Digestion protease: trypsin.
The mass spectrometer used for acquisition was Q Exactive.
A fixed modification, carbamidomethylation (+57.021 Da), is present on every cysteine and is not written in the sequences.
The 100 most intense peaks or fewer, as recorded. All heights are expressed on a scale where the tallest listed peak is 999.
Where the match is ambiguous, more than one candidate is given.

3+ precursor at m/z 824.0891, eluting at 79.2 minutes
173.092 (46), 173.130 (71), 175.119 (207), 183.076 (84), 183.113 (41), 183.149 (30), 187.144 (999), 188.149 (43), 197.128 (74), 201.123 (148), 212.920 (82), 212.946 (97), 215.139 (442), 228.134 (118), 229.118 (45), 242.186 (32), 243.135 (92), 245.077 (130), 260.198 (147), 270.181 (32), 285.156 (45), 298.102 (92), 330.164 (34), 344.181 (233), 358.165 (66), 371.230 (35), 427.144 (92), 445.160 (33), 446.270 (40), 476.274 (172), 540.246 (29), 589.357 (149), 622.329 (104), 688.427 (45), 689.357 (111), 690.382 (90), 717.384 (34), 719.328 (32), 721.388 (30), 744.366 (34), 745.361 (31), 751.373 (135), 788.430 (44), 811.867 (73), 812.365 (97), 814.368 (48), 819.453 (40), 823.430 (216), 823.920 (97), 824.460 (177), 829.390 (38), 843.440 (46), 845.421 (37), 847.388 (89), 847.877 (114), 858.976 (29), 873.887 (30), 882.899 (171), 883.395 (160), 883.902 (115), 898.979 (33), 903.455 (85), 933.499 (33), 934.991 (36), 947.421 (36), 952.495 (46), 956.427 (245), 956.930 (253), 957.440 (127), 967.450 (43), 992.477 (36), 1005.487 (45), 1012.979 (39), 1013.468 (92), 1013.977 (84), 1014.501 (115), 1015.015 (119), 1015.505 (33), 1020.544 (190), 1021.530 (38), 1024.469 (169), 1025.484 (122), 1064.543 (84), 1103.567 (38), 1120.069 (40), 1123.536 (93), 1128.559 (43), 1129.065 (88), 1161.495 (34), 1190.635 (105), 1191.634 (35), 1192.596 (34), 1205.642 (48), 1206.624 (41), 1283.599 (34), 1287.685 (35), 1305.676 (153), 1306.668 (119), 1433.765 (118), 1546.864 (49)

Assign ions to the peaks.
260.198  y2 +IK
476.274  y4 +SE
589.357  y5 +I
688.427  y6 +V
819.453  y7 +M
933.499  y8 +N
1020.544  y9 +S
1190.635  y11 +GI
1305.676  y12 +D
1433.765  y13 +K
717.384  y13(2+)
1546.864  y14 +L
898.979  y16(2+) +SY
1014.501  y18(2+) +CA
1128.559  y20(2+) +EV
215.139  b2 +TL
344.181  b3 +E
242.186  y2-18
371.230  y3-18
1287.685  y12-18
1005.487  y18-18(2+)
1120.069  y20-17(2+)
197.128  b2-18
187.144  a2
330.164  internal ISE
188.149  a2 M+1
1129.065  y20(2+) M+1
1191.634  y11 M+1
1306.668  y12 M+1

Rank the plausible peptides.
TLEVCASYLKDGISNMVISEIK
Estimated confidence: 0.99
Also possible: nothing close

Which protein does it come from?
Alpha-2-macroglobulin (DPMN_107739, A0A9D4K7I7), residues 1499 to 1520.